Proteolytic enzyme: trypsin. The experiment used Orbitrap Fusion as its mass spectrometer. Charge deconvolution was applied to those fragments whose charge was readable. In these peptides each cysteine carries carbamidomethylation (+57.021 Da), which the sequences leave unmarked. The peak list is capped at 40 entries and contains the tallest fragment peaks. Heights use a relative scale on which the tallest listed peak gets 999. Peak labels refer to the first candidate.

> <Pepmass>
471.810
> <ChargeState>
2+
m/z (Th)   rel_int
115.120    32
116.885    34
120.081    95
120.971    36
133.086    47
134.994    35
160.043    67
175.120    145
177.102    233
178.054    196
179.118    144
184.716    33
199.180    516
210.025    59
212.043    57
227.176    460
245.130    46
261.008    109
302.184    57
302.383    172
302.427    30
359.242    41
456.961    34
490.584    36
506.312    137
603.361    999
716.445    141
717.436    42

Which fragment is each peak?
y1 +R (175.120); y3 +AI (359.242); y4 +F (506.312); y5 +P (603.361); y5^2+ (302.184); y6 +I (716.445); b2 +LL (227.176); a2 (199.180); int. PF (245.130); imm(F) (120.081)

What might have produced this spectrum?
LLIPFAIR
Confidence: fairly high, 90%
Other candidates: LLLPAFLR (very low, 5%)